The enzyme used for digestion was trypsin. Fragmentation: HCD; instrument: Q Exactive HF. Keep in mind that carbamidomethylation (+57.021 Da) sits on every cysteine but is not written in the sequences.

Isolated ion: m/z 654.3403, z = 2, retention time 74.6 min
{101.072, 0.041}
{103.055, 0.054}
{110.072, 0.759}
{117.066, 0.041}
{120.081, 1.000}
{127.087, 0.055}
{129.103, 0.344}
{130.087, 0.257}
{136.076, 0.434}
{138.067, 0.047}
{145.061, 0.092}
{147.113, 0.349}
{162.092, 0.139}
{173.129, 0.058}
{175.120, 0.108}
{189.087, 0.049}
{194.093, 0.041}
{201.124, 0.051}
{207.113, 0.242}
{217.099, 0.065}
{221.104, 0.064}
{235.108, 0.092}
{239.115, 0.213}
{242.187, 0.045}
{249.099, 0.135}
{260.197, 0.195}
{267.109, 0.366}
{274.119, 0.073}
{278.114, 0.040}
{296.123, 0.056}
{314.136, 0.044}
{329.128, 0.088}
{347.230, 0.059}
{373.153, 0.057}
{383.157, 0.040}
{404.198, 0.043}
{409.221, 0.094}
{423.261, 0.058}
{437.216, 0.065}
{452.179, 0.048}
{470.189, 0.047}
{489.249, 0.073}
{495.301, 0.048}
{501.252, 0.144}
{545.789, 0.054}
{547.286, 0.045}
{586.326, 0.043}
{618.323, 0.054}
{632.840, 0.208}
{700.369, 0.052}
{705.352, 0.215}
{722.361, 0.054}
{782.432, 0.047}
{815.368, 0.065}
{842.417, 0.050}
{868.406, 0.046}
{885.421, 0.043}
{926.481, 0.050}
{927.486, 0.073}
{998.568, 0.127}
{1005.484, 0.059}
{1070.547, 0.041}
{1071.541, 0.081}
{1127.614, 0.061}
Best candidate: HEGLK[+43.0058]NYYLK
Chance of being right: 0.90
Modified residues: carbamylation on K5
Molecular formula: C60H90N16O17
Mass error: -0.7 ppm
Intensity explained: 44%
Cleavages seen: 7 of 9
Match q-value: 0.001
Neutral mass: 1306.666 Da
Residues the ladder does not order: H1-E2, G3-L4
Explained peaks:
{101.072, 0.041} <?>
{103.055, 0.054} <?>
{110.072, 0.759} <immonium H>
{117.066, 0.041} <?>
{120.081, 1.000} <?>
{127.087, 0.055} <?>
{129.103, 0.344} <y1-H2O>
{130.087, 0.257} <y1-NH3>
{136.076, 0.434} <immonium Y>
{138.067, 0.047} <?>
{145.061, 0.092} <?>
{147.113, 0.349} <y1>
{162.092, 0.139} <?>
{173.129, 0.058} <?>
{175.120, 0.108} <?>
{189.087, 0.049} <?>
{194.093, 0.041} <?>
{201.124, 0.051} <?>
{207.113, 0.242} <?>
{217.099, 0.065} <?>
{221.104, 0.064} <?>
{235.108, 0.092} <?>
{239.115, 0.213} <a2>
{242.187, 0.045} <y2-H2O>
{249.099, 0.135} <b2-H2O>
{260.197, 0.195} <y2>
{267.109, 0.366} <b2>
{274.119, 0.073} <?>
{278.114, 0.040} <?>
{296.123, 0.056} <?>
{314.136, 0.044} <?>
{329.128, 0.088} <?>
{347.230, 0.059} <?>
{373.153, 0.057} <?>
{383.157, 0.040} <?>
{404.198, 0.043} <?>
{409.221, 0.094} <a4>
{423.261, 0.058} <y3>
{437.216, 0.065} <b4>
{452.179, 0.048} <?>
{470.189, 0.047} <?>
{489.249, 0.073} <?>
{495.301, 0.048} <?>
{501.252, 0.144} <?>
{545.789, 0.054} <?>
{547.286, 0.045} <?>
{586.326, 0.043} <y4>
{618.323, 0.054} <?>
{632.840, 0.208} <?>
{700.369, 0.052} <y5>
{705.352, 0.215} <?>
{722.361, 0.054} <b6>
{782.432, 0.047} <?>
{815.368, 0.065} <?>
{842.417, 0.050} <?>
{868.406, 0.046} <?>
{885.421, 0.043} <b7>
{926.481, 0.050} <?>
{927.486, 0.073} <?>
{998.568, 0.127} <?>
{1005.484, 0.059} <?>
{1070.547, 0.041} <?>
{1071.541, 0.081} <?>
{1127.614, 0.061} <?>